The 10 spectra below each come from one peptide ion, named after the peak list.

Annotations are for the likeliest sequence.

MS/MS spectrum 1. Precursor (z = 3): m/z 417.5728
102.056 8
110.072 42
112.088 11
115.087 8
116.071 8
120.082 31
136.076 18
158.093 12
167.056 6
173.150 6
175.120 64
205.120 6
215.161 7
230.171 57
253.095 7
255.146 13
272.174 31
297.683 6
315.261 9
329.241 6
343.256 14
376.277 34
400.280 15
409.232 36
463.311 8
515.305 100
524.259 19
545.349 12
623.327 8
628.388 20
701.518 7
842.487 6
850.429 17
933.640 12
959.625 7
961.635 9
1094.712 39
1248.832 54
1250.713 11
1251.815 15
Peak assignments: [(110.072, "immonium H"), (112.088, "immonium R-NH3"), (158.093, "y1-NH3"), (175.120, "y1"), (205.120, "y3²⁺"), (230.171, "whole tag"), (253.095, "int DH"), (255.146, "y2-NH3"), (272.174, "y2"), (315.261, "a1"), (343.256, "b1"), (400.280, "b2"), (409.232, "y3"), (515.305, "b3"), (524.259, "y4"), (623.327, "y5"), (628.388, "b4"), (842.487, "b6"), (1250.713, "parent")]
Interpretation: (tmt)-LGDLVDHPR, probability 0.99
Bonds covered: 8 of 8

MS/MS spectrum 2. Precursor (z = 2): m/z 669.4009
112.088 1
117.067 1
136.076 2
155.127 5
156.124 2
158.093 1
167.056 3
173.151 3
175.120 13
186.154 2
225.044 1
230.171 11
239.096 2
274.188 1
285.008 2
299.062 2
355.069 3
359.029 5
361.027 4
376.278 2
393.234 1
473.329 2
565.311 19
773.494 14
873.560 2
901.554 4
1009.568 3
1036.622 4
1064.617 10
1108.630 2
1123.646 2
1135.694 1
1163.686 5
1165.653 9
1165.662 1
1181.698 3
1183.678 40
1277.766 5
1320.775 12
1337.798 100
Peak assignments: [(112.088, "immonium R-NH3"), (136.076, "immonium Y"), (158.093, "y1-NH3"), (175.120, "y1"), (230.171, "whole tag"), (274.188, "y2"), (565.311, "y5"), (773.494, "b3"), (873.560, "a5"), (901.554, "b5"), (1036.622, "a6"), (1064.617, "b6"), (1135.694, "a7"), (1163.686, "b7"), (1337.798, "parent")]
Interpretation: (tmt)-AK(tmt)DGAYVR, probability 0.98
Bonds covered: 4 of 7

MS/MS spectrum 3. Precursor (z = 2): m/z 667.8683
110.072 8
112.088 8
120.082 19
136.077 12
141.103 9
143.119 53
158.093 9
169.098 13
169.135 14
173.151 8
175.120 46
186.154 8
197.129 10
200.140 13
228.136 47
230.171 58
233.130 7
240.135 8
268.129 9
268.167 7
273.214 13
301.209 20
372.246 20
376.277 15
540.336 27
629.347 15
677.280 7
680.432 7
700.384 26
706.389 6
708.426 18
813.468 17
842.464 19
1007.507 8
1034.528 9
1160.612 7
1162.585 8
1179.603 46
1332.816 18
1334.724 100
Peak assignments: [(112.088, "immonium R-NH3"), (120.082, "immonium F"), (158.093, "y1-NH3"), (175.120, "y1"), (230.171, "whole tag"), (273.214, "a1"), (301.209, "b1"), (372.246, "b2"), (629.347, "b4"), (700.384, "b5"), (706.389, "y6"), (813.468, "b6"), (1034.528, "y9"), (1160.612, "b9"), (1334.724, "parent")]
Interpretation: (tmt)-AAQEALFAER, probability 0.99
Bonds covered: 6 of 9

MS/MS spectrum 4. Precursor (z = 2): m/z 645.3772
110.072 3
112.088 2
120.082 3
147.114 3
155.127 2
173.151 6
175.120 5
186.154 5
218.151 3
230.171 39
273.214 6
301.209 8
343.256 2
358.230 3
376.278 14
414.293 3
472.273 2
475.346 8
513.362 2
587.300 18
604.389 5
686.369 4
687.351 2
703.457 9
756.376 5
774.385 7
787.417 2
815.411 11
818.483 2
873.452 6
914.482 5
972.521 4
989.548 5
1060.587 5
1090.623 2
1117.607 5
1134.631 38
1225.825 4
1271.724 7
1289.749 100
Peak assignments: [(230.171, "whole tag"), (273.214, "a1"), (301.209, "b1"), (358.230, "b2"), (376.278, "y1"), (472.273, "b3"), (475.346, "y2"), (587.300, "b4"), (604.389, "y3"), (686.369, "b5"), (703.457, "y4"), (787.417, "a6"), (815.411, "b6"), (818.483, "y5"), (914.482, "b7"), (972.521, "y7-NH3"), (989.548, "y7"), (1289.749, "parent")]
Interpretation: (tmt)-AGNDVEVK(tmt), probability 0.99
Bonds covered: 7 of 7

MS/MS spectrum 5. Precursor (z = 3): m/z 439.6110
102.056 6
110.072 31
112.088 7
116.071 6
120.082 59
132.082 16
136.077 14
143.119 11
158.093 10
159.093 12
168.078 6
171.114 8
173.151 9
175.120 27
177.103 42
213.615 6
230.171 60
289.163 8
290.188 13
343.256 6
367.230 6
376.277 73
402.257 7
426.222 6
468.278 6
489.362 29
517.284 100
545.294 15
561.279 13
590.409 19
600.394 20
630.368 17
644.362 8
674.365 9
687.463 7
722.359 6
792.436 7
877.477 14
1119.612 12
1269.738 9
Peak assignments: [(230.171, "whole tag"), (376.277, "y1"), (402.257, "b2"), (489.362, "y2"), (517.284, "b3"), (590.409, "y3"), (630.368, "b4"), (687.463, "y4")]
Interpretation: (tmt)-TADIPTLK(tmt), probability 0.99
Bonds covered: 6 of 7

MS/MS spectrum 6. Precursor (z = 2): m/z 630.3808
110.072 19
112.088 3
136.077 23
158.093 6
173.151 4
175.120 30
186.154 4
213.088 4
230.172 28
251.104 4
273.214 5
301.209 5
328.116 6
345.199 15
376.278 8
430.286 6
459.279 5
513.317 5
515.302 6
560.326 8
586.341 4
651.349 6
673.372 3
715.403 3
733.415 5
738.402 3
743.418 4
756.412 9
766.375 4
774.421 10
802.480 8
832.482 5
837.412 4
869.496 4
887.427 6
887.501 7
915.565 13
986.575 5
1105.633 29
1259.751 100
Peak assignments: [(112.088, "immonium R-NH3"), (158.093, "y1-NH3"), (175.120, "y1"), (230.172, "whole tag"), (345.199, "b1"), (430.286, "a2"), (515.302, "b3"), (586.341, "b4"), (673.372, "b5"), (756.412, "b6-H2O"), (774.421, "b6"), (802.480, "y8"), (869.496, "b7-H2O"), (887.501, "b7"), (915.565, "y9"), (986.575, "b8"), (1259.751, "parent")]
Interpretation: (tmt)-DIGASTLVVR, probability 0.99
Bonds covered: 9 of 9

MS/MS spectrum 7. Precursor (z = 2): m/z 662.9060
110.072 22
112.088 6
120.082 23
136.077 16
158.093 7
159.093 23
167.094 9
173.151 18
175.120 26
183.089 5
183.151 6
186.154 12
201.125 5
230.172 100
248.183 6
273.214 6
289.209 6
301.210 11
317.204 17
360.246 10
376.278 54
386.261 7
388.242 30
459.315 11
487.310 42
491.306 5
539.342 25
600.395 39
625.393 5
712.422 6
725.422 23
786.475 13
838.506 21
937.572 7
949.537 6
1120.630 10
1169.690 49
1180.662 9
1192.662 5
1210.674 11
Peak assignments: [(136.077, "immonium Y"), (159.093, "immonium W"), (230.172, "whole tag"), (289.209, "a1"), (317.204, "b1"), (360.246, "a2"), (376.278, "y1"), (388.242, "b2"), (459.315, "a3"), (487.310, "b3"), (539.342, "y2"), (600.395, "b4"), (725.422, "y3"), (786.475, "b5"), (838.506, "y4"), (937.572, "y5"), (949.537, "b6")]
Interpretation: (tmt)-SAVLWYK(tmt), probability 0.99
Bonds covered: 6 of 6

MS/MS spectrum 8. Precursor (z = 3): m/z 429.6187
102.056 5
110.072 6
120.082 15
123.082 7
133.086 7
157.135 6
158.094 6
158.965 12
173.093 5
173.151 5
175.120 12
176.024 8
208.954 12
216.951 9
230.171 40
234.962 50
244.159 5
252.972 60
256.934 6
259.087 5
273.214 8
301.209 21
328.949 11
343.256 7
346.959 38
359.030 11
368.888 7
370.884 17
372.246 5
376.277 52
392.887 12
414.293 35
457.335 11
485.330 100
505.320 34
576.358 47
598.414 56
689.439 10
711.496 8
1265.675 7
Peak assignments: [(102.056, "immonium E"), (230.171, "whole tag"), (244.159, "y2-H2O²⁺"), (273.214, "a1"), (301.209, "b1"), (376.277, "y1"), (414.293, "b2"), (457.335, "a3"), (485.330, "b3"), (505.320, "y2"), (576.358, "y3"), (598.414, "b4"), (689.439, "y4"), (711.496, "b5")]
Interpretation: (tmt)-ALAILAEK(tmt), probability 0.99
Bonds covered: 7 of 7

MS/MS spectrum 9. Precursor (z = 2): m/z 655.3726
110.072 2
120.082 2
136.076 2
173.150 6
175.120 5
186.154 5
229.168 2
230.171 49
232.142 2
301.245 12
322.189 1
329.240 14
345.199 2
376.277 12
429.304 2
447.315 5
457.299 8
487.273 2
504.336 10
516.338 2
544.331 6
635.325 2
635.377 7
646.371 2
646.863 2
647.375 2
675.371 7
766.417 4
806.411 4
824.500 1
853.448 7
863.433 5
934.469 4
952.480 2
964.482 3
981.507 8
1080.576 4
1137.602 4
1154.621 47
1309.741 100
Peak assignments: [(230.171, "whole tag"), (301.245, "a1"), (329.240, "b1"), (376.277, "y1"), (429.304, "a2"), (447.315, "y2"), (457.299, "b2"), (504.336, "y3"), (516.338, "a3"), (544.331, "b3"), (635.377, "y4"), (646.371, "parent-H2O²⁺"), (646.863, "parent-NH3²⁺"), (647.375, "a4"), (675.371, "b4"), (766.417, "y5"), (806.411, "b5"), (853.448, "y6"), (863.433, "b6"), (934.469, "b7"), (964.482, "y7-NH3"), (981.507, "y7"), (1309.741, "parent")]
Interpretation: (tmt)-VQSMMGAK(tmt), probability 0.99
Bonds covered: 7 of 7

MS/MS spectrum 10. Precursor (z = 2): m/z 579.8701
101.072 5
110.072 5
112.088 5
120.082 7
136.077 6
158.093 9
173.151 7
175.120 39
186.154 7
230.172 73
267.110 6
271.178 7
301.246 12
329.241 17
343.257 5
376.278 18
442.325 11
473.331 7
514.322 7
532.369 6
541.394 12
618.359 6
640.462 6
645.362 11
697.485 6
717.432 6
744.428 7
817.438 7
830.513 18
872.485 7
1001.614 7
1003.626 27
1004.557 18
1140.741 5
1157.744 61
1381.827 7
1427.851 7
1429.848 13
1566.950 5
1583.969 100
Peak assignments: [(112.088, "immonium R-NH3"), (158.093, "y1-NH3"), (175.120, "y1"), (230.172, "whole tag"), (271.178, "y2-NH3"), (301.246, "a1"), (329.241, "b1"), (442.325, "b2"), (541.394, "b3"), (618.359, "y6"), (640.462, "b4"), (697.485, "b5"), (717.432, "y7"), (830.513, "y8")]
Interpretation: (tmt)-VLVVGSSLR, probability 0.90
Bonds covered: 6 of 8

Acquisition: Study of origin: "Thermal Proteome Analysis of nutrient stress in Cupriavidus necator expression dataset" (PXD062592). The sample was obtained from Cupriavidus necator H16. Digest: trypsin. Measurements were performed with Q Exactive as the instrument. Fragment peaks have been charge-reduced to 1+ wherever their charge could be determined.